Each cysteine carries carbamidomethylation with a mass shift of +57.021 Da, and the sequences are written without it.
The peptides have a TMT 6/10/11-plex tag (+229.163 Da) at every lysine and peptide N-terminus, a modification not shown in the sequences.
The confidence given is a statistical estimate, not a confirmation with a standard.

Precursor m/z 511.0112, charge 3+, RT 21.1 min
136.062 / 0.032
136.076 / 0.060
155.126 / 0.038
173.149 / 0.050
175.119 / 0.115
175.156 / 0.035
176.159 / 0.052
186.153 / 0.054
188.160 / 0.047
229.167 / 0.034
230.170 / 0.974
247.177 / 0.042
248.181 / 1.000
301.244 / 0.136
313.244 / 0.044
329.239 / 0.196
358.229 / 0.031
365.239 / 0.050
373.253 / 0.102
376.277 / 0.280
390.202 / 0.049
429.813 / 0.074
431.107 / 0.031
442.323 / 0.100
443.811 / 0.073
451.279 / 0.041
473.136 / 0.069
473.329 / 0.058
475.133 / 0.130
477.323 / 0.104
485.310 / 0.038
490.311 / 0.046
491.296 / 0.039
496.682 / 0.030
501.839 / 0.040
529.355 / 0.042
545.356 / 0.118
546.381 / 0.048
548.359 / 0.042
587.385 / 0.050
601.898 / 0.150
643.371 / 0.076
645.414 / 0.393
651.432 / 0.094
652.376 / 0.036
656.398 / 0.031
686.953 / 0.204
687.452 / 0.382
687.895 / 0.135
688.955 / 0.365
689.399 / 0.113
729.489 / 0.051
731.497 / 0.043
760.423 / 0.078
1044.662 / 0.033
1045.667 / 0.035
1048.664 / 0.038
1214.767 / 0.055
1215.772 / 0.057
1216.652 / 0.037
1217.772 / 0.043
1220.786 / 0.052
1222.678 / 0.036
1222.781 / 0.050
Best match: VISKPATK (0.99)
PTMs: only the fixed ones
Calculated monoisotopic mass: 1530.0113 Da
Bond coverage: 7 of 7
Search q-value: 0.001
Organism: Rattus norvegicus
Precursor neutral mass: 1530.012 Da
Order not shown by the fragments: none
Ions assigned:
tag ion 230.170
a1 301.244
b1 329.239
y1 376.277
b2 442.323
b4^2+ 443.811
y2 477.323
y5^2+ 501.839
b3 529.355
y6^2+ 545.356
y3 548.359
y7^2+ 601.898
y4 645.414

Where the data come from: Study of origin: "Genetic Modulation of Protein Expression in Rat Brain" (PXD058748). The sample material stems from Rattus norvegicus. Experimental condition: material: whole brain. enzyme=trypsin. Setup: Orbitrap Fusion, HCD.